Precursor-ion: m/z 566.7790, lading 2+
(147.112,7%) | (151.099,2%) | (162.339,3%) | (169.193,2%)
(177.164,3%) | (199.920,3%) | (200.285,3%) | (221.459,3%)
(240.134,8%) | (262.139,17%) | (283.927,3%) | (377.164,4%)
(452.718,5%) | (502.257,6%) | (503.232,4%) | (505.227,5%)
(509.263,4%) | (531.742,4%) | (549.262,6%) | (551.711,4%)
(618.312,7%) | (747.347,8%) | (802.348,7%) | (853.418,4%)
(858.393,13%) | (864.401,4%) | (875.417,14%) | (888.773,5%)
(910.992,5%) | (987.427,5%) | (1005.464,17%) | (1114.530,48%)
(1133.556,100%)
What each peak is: {"147.11": "y1 +K", "262.14": "y2 +D", "377.16": "y3 +D", "505.23": "y4 +Q", "618.31": "y5 +L", "747.35": "y6 +E", "875.42": "y7 +Q", "502.26": "y8^2+ +K", "858.39": "y7-NH3", "240.13": "b2-H2O", "853.42": "b7-H2O"}
Assignment: EKQELQDDK
Estimated confidence: secure
Share of listed intensity explained: 28%
Bond coverage: 8 of 8
Protein match: Nucleoprotein TPR (TPR, P12270)
Position in protein: 1014-1022
Taxon: Homo sapiens
Order taken from the database: none

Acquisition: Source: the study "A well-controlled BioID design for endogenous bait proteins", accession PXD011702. Sample from Homo sapiens. Sample details: strain: HCT116; material: cells; treatment: doxorubicin and biotin; dose: doxorubicin 1 µM; biotin 50 µM; time: 24 h; medium: McCoy's 5A with dialyzed FBS; extract: streptavidin enrichment of biotinylated proteins. Protein cleavage by trypsin. Instrument | Q Exactive. Peaks come from MaxQuant's processed lists, in which most multiply charged fragments are given as 1+.